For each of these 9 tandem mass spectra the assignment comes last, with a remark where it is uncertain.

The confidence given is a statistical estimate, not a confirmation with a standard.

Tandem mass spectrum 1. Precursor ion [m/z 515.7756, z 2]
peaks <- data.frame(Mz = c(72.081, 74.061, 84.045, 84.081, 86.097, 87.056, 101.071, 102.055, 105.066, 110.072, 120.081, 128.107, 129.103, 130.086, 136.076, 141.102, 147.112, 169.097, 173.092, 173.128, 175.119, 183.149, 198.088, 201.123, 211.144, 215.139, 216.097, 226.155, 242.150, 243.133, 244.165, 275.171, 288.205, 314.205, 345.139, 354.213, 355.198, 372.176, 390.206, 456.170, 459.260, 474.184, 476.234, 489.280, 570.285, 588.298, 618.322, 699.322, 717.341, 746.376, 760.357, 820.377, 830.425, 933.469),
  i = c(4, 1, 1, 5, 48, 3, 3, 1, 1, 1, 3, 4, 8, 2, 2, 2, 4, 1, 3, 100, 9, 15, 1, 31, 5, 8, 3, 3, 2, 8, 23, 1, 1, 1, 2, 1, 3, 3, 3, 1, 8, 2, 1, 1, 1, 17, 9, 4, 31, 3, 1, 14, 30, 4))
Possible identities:
#1 SIIEESQPK (0.99)
Elemental formula: C44H75N11O17 | Theoretical neutral mass: 1029.5342 Da | Matched intensity: 78%
Interpreted peaks:
- imm E-18, 84.045
- imm K-17, 84.081
- imm L/I, 86.097
- imm Q, 101.071
- imm E, 102.055
- y(1)-18, 129.103
- y(1)-17, 130.086
- y(1), 147.112
- a(2), 173.128
- internal SQ-18, 198.088
- b(2), 201.123
- internal IE-28, 215.139
- internal SQ, 216.097
- y(2)-18, 226.155
- internal IE, 243.133
- y(2), 244.165
- b(3), 314.205
- internal ESQ, 345.139
- y(3)-18, 354.213
- y(3)-17, 355.198
- internal IEE, 372.176
- y(4), 459.260
- internal EESQ, 474.184
- y(5)-18, 570.285
- y(5), 588.298
- y(6), 717.341
- y(7), 830.425

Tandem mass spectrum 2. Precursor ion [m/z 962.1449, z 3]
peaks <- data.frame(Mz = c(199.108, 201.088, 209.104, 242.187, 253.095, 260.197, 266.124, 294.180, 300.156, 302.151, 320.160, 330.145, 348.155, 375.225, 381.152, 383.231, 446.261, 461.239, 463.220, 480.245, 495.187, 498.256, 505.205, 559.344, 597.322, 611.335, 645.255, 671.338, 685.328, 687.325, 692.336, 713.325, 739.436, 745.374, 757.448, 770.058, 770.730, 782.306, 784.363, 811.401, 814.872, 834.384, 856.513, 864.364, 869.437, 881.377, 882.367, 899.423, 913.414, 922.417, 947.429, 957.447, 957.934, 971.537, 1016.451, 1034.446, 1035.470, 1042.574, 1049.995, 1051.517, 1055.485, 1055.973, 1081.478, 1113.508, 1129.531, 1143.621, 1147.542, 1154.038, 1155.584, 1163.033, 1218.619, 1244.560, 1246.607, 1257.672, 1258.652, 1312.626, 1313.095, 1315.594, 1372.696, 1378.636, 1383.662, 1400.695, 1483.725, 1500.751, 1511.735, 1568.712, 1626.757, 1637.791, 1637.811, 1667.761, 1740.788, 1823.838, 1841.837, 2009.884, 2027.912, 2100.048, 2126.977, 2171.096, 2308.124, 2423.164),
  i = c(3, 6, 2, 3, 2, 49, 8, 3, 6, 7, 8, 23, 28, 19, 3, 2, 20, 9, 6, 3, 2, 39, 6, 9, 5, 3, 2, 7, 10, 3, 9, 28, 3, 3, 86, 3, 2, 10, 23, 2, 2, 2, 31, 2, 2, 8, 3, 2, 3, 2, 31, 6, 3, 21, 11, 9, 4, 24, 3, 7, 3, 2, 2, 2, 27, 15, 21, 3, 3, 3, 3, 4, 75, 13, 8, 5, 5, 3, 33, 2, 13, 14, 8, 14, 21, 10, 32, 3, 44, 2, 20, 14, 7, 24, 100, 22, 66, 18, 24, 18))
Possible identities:
#1 (carb)-ASFLDHAYSLVHQDNTADVPTLADLK (0.30)
#2 anything else (0.70)
Interpreted peaks:
- internal PT, 199.108
- internal HA, 209.104
- y(2)-18, 242.187
- internal DH, 253.095
- y(2), 260.197
- internal HQ, 266.124
- internal LAD, 300.156
- y(3), 375.225
- internal HQD, 381.152
- internal PTLA, 383.231
- y(4), 446.261
- internal SFLD, 463.220
- internal PTLAD, 498.256
- y(5), 559.344
- internal PTLADL, 611.335
- y(7)-18, 739.436
- y(7), 757.448
- y(8), 856.513
- b(16)-17^2+, 913.414
- b(17)^2+, 957.447
- y(9), 971.537
- b(9), 1035.470
- y(10), 1042.574
- b(19)-18^2+, 1055.485
- b(19)-17^2+, 1055.973
- y(11), 1143.621
- b(23)-18^2+, 1246.607
- y(12), 1257.672
- b(24)^2+, 1313.095
- y(13), 1372.696
- y(14)-17, 1483.725
- y(14), 1500.751
- y(15), 1637.811
- y(19), 2100.048
- y(20), 2171.096
- y(21), 2308.124
- y(22), 2423.164

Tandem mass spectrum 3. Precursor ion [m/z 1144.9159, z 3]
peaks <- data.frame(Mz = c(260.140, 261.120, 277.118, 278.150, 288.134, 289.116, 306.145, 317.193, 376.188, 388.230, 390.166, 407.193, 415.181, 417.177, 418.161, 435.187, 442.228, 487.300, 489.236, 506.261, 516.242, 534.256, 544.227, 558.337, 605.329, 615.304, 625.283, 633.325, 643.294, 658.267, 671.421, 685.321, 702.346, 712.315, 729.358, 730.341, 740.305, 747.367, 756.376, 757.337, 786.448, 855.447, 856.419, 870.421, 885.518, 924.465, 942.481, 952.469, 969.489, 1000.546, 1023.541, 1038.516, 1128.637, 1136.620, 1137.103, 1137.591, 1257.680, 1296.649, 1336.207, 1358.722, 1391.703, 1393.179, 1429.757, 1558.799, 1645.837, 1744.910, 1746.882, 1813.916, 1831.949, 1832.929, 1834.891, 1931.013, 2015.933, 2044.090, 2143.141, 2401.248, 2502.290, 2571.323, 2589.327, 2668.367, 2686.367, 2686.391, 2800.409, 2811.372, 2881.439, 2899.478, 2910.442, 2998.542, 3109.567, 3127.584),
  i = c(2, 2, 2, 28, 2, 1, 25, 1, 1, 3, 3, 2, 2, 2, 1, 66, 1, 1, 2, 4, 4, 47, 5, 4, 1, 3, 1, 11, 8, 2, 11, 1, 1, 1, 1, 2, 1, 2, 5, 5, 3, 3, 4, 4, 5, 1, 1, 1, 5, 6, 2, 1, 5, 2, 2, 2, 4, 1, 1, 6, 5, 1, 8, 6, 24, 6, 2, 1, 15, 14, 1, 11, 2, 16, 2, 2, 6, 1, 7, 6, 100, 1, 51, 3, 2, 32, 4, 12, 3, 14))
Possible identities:
#1 (cam)-TFEVVNPSTEEVIVSVSEATEKDVDIAVAAAR (0.70)
#2 anything else (0.30)
Interpreted peaks:
- internal FE, 277.118
- a(2), 278.150
- b(2)-18, 288.134
- b(2), 306.145
- y(3), 317.193
- internal FEV, 376.188
- y(4), 388.230
- a(3), 407.193
- internal PSTE, 415.181
- b(3)-18, 417.177
- b(3), 435.187
- internal EVVN, 442.228
- y(5), 487.300
- a(4), 506.261
- b(4)-18, 516.242
- b(4), 534.256
- internal PSTEE, 544.227
- y(6), 558.337
- a(5), 605.329
- b(5), 633.325
- internal PSTEEV, 643.294
- y(7), 671.421
- b(6)-18, 729.358
- b(6)-17, 730.341
- b(6), 747.367
- y(8), 786.448
- y(9), 885.518
- y(10), 1000.546
- y(11), 1128.637
- y(12), 1257.680
- y(13), 1358.722
- y(27)-18^2+, 1391.703
- y(14), 1429.757
- y(15), 1558.799
- y(16), 1645.837
- y(17), 1744.910
- y(18)-18, 1813.916
- y(18), 1831.949
- y(19), 1931.013
- y(20), 2044.090
- y(21), 2143.141
- y(23), 2401.248
- y(24), 2502.290
- y(25)-18, 2571.323
- y(25), 2589.327
- y(26)-18, 2668.367
- y(26), 2686.367
- y(27), 2800.409
- y(28), 2899.478
- y(29), 2998.542
- y(30)-18, 3109.567
- y(30), 3127.584

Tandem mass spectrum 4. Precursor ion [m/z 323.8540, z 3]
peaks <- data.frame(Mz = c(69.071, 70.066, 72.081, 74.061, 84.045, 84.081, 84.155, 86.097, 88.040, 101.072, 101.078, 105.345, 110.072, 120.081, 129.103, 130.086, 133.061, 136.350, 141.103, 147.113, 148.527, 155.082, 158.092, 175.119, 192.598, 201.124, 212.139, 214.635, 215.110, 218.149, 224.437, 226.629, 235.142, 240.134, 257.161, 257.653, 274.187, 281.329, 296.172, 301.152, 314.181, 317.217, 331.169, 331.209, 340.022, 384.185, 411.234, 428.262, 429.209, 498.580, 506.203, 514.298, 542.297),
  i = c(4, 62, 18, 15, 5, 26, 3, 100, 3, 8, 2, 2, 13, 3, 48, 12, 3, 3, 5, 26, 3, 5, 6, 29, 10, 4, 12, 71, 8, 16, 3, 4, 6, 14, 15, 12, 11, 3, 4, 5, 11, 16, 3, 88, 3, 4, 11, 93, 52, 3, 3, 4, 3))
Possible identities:
#1 (cam)-AKGDIPGVR (0.55)
#2 AK(cam)GDIPGVR (0.15)
#3 anything else (0.30)
Positional isomers that this scan does not fully resolve.
Interpreted peaks (best match):
- imm P, 70.066
- imm V, 72.081
- imm K-17, 84.081
- imm L/I, 86.097
- imm D, 88.040
- a(1), 101.072
- b(2)-18^2+, 120.081
- internal PG, 155.082
- y(1)-17, 158.092
- y(1), 175.119
- y(4)^2+, 214.635
- b(4)^2+, 215.110
- b(2)-17, 240.134
- b(2), 257.161
- y(2), 274.187
- b(3)-18, 296.172
- internal KGD, 301.152
- b(3), 314.181
- y(3), 331.209
- y(4)-17, 411.234
- y(4), 428.262
- b(4), 429.209
- a(5), 514.298
- b(5), 542.297

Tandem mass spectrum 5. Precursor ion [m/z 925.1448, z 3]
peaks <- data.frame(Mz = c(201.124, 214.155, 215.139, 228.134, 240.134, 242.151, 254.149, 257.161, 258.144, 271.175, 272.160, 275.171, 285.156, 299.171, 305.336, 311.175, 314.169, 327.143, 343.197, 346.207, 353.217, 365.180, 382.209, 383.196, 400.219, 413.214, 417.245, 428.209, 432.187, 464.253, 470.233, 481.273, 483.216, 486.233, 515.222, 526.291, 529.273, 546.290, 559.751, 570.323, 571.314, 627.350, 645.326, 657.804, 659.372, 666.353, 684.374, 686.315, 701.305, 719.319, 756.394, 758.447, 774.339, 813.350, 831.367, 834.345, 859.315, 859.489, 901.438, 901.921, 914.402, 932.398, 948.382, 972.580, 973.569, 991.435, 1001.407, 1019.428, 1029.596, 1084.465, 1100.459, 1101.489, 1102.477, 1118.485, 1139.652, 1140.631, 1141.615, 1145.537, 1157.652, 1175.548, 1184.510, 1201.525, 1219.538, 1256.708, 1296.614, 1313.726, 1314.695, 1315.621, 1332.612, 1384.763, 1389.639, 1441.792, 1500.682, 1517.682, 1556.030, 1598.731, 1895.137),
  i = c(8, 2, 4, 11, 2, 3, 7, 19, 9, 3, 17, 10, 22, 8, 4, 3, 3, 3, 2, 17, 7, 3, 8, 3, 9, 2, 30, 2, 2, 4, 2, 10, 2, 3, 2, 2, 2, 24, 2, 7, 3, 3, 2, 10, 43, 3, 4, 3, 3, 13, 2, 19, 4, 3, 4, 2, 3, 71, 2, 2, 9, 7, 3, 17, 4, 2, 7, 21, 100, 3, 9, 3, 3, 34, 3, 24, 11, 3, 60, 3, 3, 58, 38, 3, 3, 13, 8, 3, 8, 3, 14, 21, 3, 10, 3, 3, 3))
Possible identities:
#1 WTGPGGYN(deam)GGAVTIGAGVQGITVLEAAQK (0.98)
Elemental formula: C123H193N33O40 | Theoretical neutral mass: 2772.4083 Da | Matched intensity: 82% | From protein: FAD-binding PCMH-type domain-containing protein (BJF96_g9328, A0AA44WAU6) | Position in protein: 203-231 | Organism: Verticillium dahliae
Interpreted peaks:
- internal VT, 201.124
- internal TI, 215.139
- internal VQ, 228.134
- internal IGA, 242.151
- internal AVT-18, 254.149
- y(2)-18, 257.161
- y(2)-17, 258.144
- internal AVT, 272.160
- y(2), 275.171
- internal GVQ, 285.156
- internal QGI, 299.171
- internal LEA, 314.169
- b(3)-18, 327.143
- internal TIGA, 343.197
- y(3), 346.207
- y(4)-17, 400.219
- y(4), 417.245
- y(5), 546.290
- y(11)-18^2+, 570.323
- y(6), 659.372
- y(14)-17^2+, 684.374
- b(7)-18, 701.305
- b(7), 719.319
- y(7), 758.447
- b(8), 834.345
- y(8), 859.489
- b(10), 948.382
- y(9), 972.580
- b(11)-18, 1001.407
- b(11), 1019.428
- y(10), 1029.596
- b(12)-18, 1100.459
- b(12), 1118.485
- y(11)-18, 1139.652
- y(11)-17, 1140.631
- y(11), 1157.652
- b(13)-18, 1201.525
- b(13), 1219.538
- y(12), 1256.708
- y(13), 1313.726
- b(14)-17, 1315.621
- b(14), 1332.612
- y(14), 1384.763
- b(15), 1389.639
- y(15), 1441.792
- b(17)-17, 1500.682
- b(17), 1517.682
- b(18)-18, 1598.731

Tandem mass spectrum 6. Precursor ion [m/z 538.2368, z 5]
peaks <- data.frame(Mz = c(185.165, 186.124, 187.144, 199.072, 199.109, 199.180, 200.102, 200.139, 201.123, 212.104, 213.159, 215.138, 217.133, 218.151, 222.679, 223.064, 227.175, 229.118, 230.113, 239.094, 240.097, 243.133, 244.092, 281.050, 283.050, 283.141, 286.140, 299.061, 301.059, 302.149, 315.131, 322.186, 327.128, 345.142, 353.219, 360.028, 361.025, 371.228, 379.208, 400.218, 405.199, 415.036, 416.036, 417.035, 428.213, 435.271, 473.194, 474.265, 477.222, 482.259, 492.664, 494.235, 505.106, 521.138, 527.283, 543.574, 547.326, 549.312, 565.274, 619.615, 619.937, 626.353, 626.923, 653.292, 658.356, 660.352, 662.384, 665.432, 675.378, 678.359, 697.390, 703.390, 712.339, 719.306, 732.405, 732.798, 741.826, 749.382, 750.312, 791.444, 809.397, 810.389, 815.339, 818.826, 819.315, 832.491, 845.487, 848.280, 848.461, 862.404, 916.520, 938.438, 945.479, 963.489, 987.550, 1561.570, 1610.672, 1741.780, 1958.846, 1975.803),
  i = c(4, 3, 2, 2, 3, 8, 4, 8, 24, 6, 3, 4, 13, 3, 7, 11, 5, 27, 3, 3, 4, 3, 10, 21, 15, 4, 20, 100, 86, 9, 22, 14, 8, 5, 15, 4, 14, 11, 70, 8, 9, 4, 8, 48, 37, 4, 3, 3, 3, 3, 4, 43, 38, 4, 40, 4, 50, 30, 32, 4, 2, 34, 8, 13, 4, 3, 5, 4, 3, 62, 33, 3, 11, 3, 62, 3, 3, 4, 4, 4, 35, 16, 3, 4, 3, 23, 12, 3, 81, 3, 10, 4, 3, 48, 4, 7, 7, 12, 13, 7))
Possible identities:
#1 GDATQEQTDIESVSHLEPFADGFR + a calcium ion in place of two protons (+37.947 Da) (site open) (0.90)
From protein: Catalase-peroxidase (katG, A0A2J8CR15) | Position in protein: 582-605 | Organism: Verticillium dahliae
Interpreted peaks:
- b(3), 244.092
- y(5)^2+, 283.141
- y(2), 322.186
- b(4)-18, 327.128
- b(4), 345.142
- y(3), 379.208
- y(7)^2+, 405.199
- b(5), 473.194
- y(4), 494.235
- y(14)^3+, 543.574
- y(5), 565.274
- y(16)^3+, 619.615
- y(17)^3+, 653.292
- y(6), 712.339
- y(7), 809.397
- b(15)^2+, 818.826
- y(15)-18^2+, 862.404
- y(8), 938.438
- y(14)-18, 1610.672
- y(15), 1741.780
- b(18), 1975.803

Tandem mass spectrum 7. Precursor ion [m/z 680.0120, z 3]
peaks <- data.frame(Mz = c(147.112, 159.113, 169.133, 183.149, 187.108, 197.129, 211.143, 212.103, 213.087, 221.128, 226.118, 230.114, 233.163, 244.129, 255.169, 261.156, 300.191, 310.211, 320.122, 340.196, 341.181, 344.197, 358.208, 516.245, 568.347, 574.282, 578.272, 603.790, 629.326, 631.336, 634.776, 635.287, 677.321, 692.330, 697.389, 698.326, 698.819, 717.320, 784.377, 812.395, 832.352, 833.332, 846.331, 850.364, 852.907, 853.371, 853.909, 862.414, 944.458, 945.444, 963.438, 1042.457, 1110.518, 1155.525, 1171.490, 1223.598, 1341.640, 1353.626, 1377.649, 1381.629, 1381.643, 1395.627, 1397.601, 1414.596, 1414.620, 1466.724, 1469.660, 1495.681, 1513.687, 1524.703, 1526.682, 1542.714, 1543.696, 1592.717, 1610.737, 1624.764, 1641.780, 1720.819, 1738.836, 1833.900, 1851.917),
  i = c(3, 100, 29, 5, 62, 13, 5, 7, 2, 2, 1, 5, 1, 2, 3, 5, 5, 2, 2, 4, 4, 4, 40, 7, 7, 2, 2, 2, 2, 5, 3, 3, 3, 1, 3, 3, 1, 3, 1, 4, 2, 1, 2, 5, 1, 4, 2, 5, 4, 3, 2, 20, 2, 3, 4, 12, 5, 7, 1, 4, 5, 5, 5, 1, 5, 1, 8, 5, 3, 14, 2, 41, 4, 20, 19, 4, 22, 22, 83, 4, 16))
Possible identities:
#1 SVLPVFGDLFLDEPIPNK and a calcium ion in place of two protons (+37.947 Da), position not fixed by the fragments (0.90)
Interpreted peaks:
- y(1), 147.112
- a(2), 159.113
- internal PV-28, 169.133
- internal LP-28, 183.149
- b(2), 187.108
- internal PV, 197.129
- internal LP, 211.143
- internal PN, 212.103
- y(2)-17, 244.129
- y(2), 261.156
- b(3), 300.191
- internal VLP, 310.211
- internal FGD, 320.122
- y(6)-18^2+, 340.196
- y(3)-17, 341.181
- internal PVF, 344.197
- y(3), 358.208
- internal PVFGD, 516.245
- y(5), 568.347
- y(10)-17^2+, 603.790
- internal PVFGDL, 629.326
- y(6), 697.389
- y(12)^2+, 698.326
- y(14)-18^2+, 812.395
- y(7)-18, 832.352
- y(7)-17, 833.332
- y(7), 850.364
- y(8)-18, 945.444
- y(8), 963.438
- y(9), 1110.518
- y(10), 1223.598
- b(12), 1341.640
- y(13)-18, 1524.703
- y(13), 1542.714
- y(14)-17, 1624.764
- y(14), 1641.780
- y(15)-18, 1720.819
- y(15), 1738.836
- y(16)-18, 1833.900
- y(16), 1851.917

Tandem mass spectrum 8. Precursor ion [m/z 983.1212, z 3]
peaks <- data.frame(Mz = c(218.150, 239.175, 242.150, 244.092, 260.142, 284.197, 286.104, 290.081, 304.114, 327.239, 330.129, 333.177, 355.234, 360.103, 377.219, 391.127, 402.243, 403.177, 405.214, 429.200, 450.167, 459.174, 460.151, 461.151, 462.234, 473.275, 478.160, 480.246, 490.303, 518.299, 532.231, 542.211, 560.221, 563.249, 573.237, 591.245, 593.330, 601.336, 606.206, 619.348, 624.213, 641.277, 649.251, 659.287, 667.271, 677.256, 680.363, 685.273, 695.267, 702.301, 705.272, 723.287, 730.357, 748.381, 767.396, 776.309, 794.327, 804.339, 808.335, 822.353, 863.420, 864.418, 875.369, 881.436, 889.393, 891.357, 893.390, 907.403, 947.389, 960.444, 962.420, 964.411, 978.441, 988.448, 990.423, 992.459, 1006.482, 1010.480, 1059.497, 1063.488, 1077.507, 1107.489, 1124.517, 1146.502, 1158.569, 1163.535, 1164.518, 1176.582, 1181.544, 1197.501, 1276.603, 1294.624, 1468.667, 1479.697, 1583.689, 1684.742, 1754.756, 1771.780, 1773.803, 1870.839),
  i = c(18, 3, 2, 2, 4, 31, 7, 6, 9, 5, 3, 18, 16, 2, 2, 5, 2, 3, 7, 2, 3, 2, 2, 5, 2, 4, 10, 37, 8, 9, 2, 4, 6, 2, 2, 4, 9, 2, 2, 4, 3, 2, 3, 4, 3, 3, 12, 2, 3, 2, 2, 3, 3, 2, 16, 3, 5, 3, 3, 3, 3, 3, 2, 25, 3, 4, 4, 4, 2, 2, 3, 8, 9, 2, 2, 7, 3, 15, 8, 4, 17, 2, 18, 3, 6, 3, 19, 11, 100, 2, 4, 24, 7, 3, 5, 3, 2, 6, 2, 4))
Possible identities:
#1 TDAAAGSETGDLPKAAPEEGKDESSATPDK at M+2 (0.50)
#2 anything else (0.50)
Interpreted peaks:
- b(8)-18, 685.273
- b(9), 804.339
- y(10)-18, 1059.497
- y(10), 1077.507
- b(24)^2+, 1164.518

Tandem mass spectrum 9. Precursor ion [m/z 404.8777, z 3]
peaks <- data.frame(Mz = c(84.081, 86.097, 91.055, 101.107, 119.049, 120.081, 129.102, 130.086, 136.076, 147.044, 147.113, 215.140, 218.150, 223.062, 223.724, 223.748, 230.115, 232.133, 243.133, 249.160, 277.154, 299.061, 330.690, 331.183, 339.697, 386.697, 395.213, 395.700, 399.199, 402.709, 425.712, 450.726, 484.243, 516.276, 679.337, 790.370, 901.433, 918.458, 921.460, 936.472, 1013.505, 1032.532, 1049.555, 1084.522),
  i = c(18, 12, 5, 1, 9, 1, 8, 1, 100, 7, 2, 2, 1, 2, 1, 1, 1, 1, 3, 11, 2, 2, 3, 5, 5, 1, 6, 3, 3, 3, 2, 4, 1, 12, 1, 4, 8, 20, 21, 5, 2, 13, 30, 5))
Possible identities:
#1 YLEELLPVAK, carrying a calcium ion in place of two protons (+37.947 Da) at an undetermined site (0.35)
#2 anything else (0.65)
Interpreted peaks:
- imm K-17, 84.081
- imm L/I, 86.097
- imm K, 101.107
- y(1)-18, 129.102
- y(1)-17, 130.086
- imm Y, 136.076
- y(1), 147.113
- internal LE-28, 215.140
- y(2), 218.150
- internal LE, 243.133
- a(2), 249.160
- b(2), 277.154
- y(7)-18^2+, 395.213
- precursor-17^3+, 399.199
- y(9)-18^2+, 516.276
- y(8)-18, 918.458
- y(8), 936.472
- y(9)-17, 1032.532
- y(9), 1049.555

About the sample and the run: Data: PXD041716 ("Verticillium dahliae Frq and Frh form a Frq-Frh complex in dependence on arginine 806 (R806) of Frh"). Species of origin: Verticillium dahliae JR2. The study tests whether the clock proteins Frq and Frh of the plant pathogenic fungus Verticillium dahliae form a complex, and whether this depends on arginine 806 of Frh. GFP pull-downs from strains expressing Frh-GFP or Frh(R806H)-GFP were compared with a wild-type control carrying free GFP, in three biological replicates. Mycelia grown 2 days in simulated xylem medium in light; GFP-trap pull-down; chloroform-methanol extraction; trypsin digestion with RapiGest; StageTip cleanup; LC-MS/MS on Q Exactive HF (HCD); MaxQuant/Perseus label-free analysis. The protease used was trypsin. Acquisition was done on Q Exactive HF. Processing: isotope clusters collapsed and converted to charge 1; other peaks left as measured.